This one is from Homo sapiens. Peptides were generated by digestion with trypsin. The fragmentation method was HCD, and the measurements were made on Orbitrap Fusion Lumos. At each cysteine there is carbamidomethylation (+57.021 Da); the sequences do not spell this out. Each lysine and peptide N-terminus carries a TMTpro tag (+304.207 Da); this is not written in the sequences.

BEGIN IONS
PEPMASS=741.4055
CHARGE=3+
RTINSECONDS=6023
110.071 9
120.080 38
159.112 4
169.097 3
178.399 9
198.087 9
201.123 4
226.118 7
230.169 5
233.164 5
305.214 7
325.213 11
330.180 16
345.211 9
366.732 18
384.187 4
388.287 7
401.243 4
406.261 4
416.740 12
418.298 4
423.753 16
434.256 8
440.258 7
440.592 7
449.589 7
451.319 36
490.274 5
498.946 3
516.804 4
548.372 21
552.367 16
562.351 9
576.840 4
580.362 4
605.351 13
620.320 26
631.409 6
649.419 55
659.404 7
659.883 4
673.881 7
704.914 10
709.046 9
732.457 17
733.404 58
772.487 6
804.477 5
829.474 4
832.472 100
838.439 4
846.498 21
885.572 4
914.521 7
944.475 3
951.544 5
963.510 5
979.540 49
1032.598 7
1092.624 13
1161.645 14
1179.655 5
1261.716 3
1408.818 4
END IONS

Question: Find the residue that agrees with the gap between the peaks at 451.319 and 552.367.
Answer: The step is 101.048; threonine (T) has residue mass 101.048 and matches it.

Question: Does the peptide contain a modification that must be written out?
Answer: Yes. Reportable: phosphorylation on T11.

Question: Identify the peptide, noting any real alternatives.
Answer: EADLVFISVNT[Phospho]PTK (prob. 99%)

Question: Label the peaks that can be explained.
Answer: 832.472 (b5), 733.404 (b4), 649.419 (y3), 979.540 (b6), 120.080 (imm(F)), 451.319 (y1), 620.320 (b3), 846.498 (y5-H3PO4), 366.732 (y4-H3PO4(2+)), 732.457 (y4-H3PO4), 552.367 (y2), 423.753 (y5-H3PO4(2+)), 1161.645 (b8-H2O), 1092.624 (b7), 325.213 (y3(2+)), 434.256 (b1), 305.214 (tag ion), 1032.598 (y7-H3PO4), 631.409 (y3-H2O), 951.544 (a6), 1179.655 (b8), 804.477 (a5), 406.261 (a1), 516.804 (y7-H3PO4(2+)), 201.123 (IS internal), 944.475 (y5)